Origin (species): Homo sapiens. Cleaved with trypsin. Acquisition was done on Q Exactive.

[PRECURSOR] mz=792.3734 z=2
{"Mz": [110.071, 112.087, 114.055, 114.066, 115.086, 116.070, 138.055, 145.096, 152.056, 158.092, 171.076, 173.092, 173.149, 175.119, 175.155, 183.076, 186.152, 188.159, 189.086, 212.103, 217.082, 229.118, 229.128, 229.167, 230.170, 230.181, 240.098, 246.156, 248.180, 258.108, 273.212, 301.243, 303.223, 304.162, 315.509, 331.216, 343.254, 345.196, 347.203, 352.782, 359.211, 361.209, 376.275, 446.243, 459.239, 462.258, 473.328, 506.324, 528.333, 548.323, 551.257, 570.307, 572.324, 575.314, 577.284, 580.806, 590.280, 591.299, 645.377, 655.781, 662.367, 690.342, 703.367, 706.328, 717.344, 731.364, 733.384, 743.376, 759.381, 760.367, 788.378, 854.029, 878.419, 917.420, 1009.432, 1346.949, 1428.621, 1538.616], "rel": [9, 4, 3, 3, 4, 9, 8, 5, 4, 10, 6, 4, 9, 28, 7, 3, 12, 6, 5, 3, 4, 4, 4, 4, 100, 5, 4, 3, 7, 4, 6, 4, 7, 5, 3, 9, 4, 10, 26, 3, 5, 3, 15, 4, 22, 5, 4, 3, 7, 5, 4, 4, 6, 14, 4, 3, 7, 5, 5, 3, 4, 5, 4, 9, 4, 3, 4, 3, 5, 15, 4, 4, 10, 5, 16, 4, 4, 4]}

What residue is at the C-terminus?
R, arginine.

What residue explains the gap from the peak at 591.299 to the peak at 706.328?
The spacing comes out at 115.029. That corresponds to asparagine (N) with deamidation, residue mass 115.027.

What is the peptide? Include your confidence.
[TMT6plex]-TMQ[Deamidated]N[Deamidated]TSDLDTAR, 0.99

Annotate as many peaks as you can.
y1 (175.12), y2 (246.16), y3 (347.20), y5 (575.31), y6 (690.34), y8 (878.42), b1 (331.22), b2 (462.26), b3 (591.30), b4 (706.33), b7 (1009.43), y1-NH3 (158.09), y2-NH3 (229.13), a1 (303.22), R-NH3 immonium (112.09), cleaved tag (230.17)

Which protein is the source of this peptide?
Junction plakoglobin (JUP, P14923), residues 192 to 203.

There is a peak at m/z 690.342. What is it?
m/z 690.342 is assigned as y6, that is, the last 6 residues (DLDTAR), charge 1+.

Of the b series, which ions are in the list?
b1, b2, b3, b4 and b7.

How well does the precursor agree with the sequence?
The calculated m/z comes out at 792.3747, for an error of -1.6 ppm.